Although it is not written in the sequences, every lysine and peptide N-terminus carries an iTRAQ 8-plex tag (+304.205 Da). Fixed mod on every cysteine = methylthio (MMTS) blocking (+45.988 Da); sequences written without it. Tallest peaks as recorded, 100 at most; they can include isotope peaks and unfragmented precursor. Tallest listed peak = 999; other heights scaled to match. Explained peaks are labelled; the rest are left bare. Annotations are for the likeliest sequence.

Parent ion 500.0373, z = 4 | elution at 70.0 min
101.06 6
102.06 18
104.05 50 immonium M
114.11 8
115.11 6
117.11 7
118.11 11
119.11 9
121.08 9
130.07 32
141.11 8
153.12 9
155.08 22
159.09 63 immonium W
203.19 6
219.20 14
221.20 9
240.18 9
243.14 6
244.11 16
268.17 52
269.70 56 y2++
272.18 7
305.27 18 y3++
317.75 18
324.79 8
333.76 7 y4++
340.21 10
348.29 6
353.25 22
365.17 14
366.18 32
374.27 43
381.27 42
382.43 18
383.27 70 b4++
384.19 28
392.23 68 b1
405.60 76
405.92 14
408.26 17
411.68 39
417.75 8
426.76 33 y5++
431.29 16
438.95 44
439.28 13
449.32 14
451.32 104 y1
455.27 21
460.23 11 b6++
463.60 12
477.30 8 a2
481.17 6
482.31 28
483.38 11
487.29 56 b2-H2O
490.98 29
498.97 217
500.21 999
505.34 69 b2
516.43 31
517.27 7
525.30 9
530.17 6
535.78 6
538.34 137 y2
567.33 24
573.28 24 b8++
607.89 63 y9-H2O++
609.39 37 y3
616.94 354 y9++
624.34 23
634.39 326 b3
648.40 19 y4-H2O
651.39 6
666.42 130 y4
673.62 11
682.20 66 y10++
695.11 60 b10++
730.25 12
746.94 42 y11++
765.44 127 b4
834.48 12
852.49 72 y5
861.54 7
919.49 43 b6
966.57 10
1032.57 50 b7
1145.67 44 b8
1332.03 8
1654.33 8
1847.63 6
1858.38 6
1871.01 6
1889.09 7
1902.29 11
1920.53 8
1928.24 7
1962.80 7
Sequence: SIEMPGLLWGASK
Reliability: secure
Formula: C77[13C]14H149N21[15N]2O24S
Monoisotopic mass: 1996.1277 Da
Bond coverage: 11 of 12
From protein: Translation elongation factor EF1B beta/delta subunit guanine nucleotide exchange domain-containing protein (VitviT2T_008774, A0ABY9C2U5)
Position in protein: 162-174
Residues whose order the peaks leave open: P5-G6

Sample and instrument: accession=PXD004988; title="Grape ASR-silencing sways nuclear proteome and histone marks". The analysed material came from Vitis vinifera. The digest was prepared with trypsin. Measurements were performed with LTQ Orbitrap Velos as the instrument. MS2 resolution: low (0.5 m/z tolerance).